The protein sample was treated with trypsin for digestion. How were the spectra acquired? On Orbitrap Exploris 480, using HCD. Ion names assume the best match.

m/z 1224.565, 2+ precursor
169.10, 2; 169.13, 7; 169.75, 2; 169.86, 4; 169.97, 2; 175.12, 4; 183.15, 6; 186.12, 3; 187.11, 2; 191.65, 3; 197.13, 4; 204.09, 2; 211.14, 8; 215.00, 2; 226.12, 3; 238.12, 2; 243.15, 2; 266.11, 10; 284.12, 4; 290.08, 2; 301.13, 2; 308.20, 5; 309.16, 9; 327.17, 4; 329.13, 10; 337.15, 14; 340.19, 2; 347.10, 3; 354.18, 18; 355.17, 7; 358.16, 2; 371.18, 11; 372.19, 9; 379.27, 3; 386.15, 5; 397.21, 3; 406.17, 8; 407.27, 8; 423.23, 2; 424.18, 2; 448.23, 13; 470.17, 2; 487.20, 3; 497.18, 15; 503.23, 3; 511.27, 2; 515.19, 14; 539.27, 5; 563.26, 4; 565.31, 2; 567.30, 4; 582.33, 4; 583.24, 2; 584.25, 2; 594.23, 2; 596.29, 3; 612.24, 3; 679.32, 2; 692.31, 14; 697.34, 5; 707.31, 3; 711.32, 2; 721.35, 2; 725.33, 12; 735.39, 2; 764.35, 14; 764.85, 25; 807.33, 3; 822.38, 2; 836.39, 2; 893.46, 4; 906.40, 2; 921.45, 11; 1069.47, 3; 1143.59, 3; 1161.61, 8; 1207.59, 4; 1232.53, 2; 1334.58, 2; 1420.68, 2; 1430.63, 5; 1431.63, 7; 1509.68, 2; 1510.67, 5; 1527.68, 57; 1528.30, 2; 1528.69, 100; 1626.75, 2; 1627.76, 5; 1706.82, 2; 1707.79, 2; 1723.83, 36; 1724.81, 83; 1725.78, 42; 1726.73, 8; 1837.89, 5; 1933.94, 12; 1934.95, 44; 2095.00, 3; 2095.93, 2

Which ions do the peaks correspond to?
1528.69 y12 iso1, 1527.68 y12, 764.85 y12^2 iso1, 497.18 b5-18, 515.19 b5, 337.15 b4-18, 692.31 y5, 764.35 y12^2, 448.23 y3, 1933.94 y16, 725.33 b7, 371.18 C(cam)PL internal, 921.45 b9, 266.11 b3-18, 329.13 PAC(cam) internal, 407.27 PLPV internal, 1431.63 y11 iso1, 355.17 b4, 1510.67 y12-17, 1430.63 y11, 308.20 PLP internal, 386.15 GPAC(cam) internal, 697.34 a7, 539.27 PAC(cam)PL internal, 175.12 y1, 563.26 y4, 893.46 a9, 284.12 b3, 327.17 a4, 612.24 b6, 807.33 y6, 1069.47 y8, 226.12 GPA internal, 487.20 a5, 906.40 y7, 1626.75 y13, 584.25 a6, 822.38 b8, 1232.53 y9, 1509.68 y12-18, 721.35 PPTYYV internal

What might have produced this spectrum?
#1 EGPAC(cam)PLPVPPTYYVDEDC(cam)LR - 99%

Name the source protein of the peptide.
Carboxylic ester hydrolase (100141431, A0A8R2HM18), residues 36 to 56.

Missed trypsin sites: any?
Missed sites: 0.